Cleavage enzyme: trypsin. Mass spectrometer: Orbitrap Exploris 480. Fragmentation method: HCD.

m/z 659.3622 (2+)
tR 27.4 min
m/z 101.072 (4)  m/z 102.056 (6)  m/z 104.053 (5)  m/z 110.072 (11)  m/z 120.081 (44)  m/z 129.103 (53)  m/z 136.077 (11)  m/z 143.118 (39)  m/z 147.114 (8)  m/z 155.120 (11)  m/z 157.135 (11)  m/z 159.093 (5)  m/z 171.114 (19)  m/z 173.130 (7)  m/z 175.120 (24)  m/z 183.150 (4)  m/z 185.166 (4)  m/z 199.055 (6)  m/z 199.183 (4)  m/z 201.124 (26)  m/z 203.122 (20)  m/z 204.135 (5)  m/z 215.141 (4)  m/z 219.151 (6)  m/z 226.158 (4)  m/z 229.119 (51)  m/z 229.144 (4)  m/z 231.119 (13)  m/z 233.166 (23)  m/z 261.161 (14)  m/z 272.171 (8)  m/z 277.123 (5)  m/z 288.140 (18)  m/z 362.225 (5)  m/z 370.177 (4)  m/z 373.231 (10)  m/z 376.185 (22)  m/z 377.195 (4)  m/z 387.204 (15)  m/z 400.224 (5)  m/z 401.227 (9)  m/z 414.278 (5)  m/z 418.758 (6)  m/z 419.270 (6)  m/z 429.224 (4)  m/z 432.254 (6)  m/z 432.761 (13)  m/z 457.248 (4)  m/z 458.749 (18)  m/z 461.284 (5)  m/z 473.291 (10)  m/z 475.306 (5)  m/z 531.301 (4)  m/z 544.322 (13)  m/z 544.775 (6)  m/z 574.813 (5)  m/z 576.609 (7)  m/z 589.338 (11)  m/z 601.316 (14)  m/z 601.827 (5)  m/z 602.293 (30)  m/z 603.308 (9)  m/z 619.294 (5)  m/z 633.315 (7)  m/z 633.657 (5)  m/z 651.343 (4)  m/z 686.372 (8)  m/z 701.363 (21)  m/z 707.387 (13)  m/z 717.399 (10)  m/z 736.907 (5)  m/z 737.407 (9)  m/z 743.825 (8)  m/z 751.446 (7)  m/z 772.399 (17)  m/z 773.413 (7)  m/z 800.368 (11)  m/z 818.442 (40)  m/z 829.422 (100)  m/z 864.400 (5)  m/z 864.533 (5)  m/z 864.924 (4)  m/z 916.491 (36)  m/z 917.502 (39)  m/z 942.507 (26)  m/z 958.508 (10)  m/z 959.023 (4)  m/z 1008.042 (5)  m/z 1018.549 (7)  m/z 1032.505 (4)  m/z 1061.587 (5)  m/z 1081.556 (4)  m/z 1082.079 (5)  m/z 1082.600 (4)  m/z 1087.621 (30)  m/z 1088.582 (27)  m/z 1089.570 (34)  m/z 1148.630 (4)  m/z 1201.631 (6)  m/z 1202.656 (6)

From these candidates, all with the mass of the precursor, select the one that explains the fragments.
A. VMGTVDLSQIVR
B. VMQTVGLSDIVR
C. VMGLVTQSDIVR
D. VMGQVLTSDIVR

Best fit: C
Ion matches (b and y): 4 for A, 4 for B, 9 for C and 5 for D.

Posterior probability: 90%
Peaks accounted for: 101.072 imm Q, 104.053 imm M, 175.120 y1, 203.122 a2, 231.119 b2, 288.140 b3, 373.231 a4, 401.227 b4, 544.322 y10^2, 589.338 y5, 601.316 y11-NH3^2, 717.399 y6, 818.442 y7, 917.502 y8, 1087.621 y10, 1201.631 y11-NH3